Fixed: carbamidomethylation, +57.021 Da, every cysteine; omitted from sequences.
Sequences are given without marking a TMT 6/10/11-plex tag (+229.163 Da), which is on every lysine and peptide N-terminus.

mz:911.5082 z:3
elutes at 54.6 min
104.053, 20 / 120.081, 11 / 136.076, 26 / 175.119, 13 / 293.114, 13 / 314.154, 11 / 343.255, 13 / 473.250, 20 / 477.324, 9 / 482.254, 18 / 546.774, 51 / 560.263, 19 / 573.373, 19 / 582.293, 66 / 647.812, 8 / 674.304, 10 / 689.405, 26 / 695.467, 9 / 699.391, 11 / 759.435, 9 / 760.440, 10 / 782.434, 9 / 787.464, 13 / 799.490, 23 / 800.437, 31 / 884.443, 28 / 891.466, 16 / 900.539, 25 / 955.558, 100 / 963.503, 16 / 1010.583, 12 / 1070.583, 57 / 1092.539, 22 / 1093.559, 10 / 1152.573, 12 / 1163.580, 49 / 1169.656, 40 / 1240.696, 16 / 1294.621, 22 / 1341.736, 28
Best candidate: MVLVDLPGVINTVTSGM[Oxidation]APDTK (confidence 0.90)
Chemical formula: C114[13C]8H208N26[15N]2O37S2
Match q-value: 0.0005
Neutral mass: 2731.503 Da
Order taken from the database: M1-L3, V4-D5, P7-V13, T14-M17, P19-D20, T21-K22
What each peak is: 477.324: y2 | 689.405: y4 | 760.440: y5 | 1152.573: y9 | 573.373: b3 | 787.464: b5 | 900.539: b6 | 104.053: M immonium

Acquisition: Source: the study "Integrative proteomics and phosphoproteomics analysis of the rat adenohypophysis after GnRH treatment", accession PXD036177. The biological material was derived from Rattus norvegicus. Sample conditions: material: adenohypophysis; multiplexed conditions: negative control and GnRH (gonadorelin) treated. The proteins had been digested by trypsin. The measurements used Q Exactive HF as the mass spectrometer and HCD for fragmentation.